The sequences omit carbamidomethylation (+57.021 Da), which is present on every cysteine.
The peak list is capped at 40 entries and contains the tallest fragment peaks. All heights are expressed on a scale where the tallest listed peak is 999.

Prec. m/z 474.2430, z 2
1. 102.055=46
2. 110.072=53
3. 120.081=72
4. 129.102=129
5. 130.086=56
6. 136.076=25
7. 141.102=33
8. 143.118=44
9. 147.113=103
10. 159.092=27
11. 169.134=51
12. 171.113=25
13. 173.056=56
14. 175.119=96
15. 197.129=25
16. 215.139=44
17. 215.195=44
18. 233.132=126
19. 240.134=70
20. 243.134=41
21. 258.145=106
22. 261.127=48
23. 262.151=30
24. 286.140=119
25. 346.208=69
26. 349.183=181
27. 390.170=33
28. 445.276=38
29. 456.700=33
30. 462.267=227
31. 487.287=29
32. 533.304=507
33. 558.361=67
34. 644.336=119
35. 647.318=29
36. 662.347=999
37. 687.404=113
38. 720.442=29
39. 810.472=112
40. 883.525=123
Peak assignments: 175.119 [y(1) +R], 262.151 [y(2) +S], 349.183 [y(3) +S], 462.267 [y(4) +L], 533.304 [y(5) +A], 662.347 [y(6) +E], 173.056 [b(2) +DG], 286.140 [b(3) +I], 644.336 [y(6)-H2O], 258.145 [a(3)], 143.118 [internal GI-CO], 171.113 [internal GI], 215.139 [internal IE-CO], 243.134 [internal IE], 102.055 [imm. E]
Possible peptides:
- DGIEALSSR (99%)
PTMs: none | Precursor error: -0.6 ppm | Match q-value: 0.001 | Taxon: Homo sapiens | Measured neutral mass: 946.471 Da

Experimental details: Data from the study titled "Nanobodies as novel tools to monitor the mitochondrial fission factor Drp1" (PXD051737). Sample source (organism): Homo sapiens. Digestion protease: trypsin. For these measurements the instrument was Q Exactive HF. Fragment m/z values are singly charged equivalents where a charge could be assigned, and as recorded otherwise.